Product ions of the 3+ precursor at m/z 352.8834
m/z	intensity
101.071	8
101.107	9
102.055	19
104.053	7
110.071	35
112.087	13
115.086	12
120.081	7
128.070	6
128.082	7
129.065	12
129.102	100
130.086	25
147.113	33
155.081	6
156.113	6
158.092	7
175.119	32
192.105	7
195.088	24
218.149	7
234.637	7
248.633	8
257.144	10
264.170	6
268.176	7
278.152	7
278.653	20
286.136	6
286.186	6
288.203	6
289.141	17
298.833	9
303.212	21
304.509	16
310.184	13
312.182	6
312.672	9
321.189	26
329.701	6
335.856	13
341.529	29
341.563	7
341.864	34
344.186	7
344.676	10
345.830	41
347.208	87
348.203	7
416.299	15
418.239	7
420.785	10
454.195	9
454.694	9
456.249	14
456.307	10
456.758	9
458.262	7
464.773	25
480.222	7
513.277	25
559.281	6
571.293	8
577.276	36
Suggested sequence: KRNNQIRK
Confidence: 0.99
Modified residues: none | Molecular formula: C43H81N19O12 | Theoretical neutral mass: 1055.6312 Da | Share of listed intensity explained: 41% | From protein: Small ribosomal subunit protein eS1 (RPS3A, P61247) | Residues: 145-152 | Measured neutral mass: 1055.628 Da | Order taken from the database: R2-N3
Labelled peaks: 129.102 y1-H2O+, 347.208 precursor-NH3+++, 147.113 y1+, 321.189 y5-NH3++, 464.773 y7++, 130.086 y1-NH3+, 303.212 y2+, 416.299 y3+, 112.087 imm. R-NH3, 310.184 y7+++, 257.144 b4++, 101.107 a1+, 248.633 b4-NH3++, 101.071 imm. Q, 268.176 b2-NH3+, 264.170 y4-NH3++, 329.701 y5++, 286.186 y2-NH3+

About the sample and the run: The specimen is from Homo sapiens. Recorded for this sample: material: primary fallopian tube epithelial cells. Proteins were cut into peptides with trypsin. The experiment used HCD for fragmentation.